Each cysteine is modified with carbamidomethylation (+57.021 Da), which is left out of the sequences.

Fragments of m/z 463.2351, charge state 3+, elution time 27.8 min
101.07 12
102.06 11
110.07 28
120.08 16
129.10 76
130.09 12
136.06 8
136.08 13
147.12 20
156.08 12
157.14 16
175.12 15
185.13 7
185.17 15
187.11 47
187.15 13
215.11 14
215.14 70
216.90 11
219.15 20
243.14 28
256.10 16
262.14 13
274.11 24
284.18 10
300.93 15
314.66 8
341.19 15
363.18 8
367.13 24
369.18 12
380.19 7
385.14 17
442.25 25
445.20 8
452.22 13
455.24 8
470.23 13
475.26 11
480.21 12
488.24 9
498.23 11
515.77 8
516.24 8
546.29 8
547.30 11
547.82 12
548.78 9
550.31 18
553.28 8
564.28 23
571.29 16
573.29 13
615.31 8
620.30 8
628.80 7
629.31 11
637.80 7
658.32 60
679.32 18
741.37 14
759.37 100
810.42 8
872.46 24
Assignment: IEN[Deamidated]GTITSETGHK
Estimated confidence: confident
PTMs: deamidation on N3; Molecular formula: C57H94N16O24; Precursor error: +15.0 ppm; Intensity explained: 56%; Bond coverage: 10 of 12; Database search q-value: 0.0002; From protein: ABC transporter ATP-binding protein (BTBSAS_10224, A0A1D2KCC4); Neutral mass: 1386.683 Da; Residues whose order the peaks leave open: G4-T5, T10-G11
Peak labels:
- 147.12: y1
- 284.18: y2
- 442.25: y4
- 571.29: y5
- 658.32: y6
- 759.37: y7
- 380.19: y7^2
- 872.46: y8
- 515.77: y10^2
- 573.29: y11^2
- 637.80: y12^2
- 243.14: b2
- 516.24: b5
- 129.10: y1-H2O
- 130.09: y1-NH3
- 553.28: y5-H2O
- 741.37: y7-H2O
- 564.28: y11-H2O^2
- 628.80: y12-H2O^2
- 498.23: b5-H2O
- 215.14: a2
- 488.24: a5
- 256.10: N[Deamidated]GT-H2O internal
- 274.11: N[Deamidated]GT internal
- 102.06: Imm-E
- 110.07: Imm-H
- 629.31: y12-H2O^2 isotope

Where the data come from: Sample conditions: material: bacterial cells; medium: meat simulation medium; time: exponential growth phase. Proteins were cut into peptides with trypsin. Tandem mass spectra were obtained on Q Exactive HF-X by means of HCD fragmentation.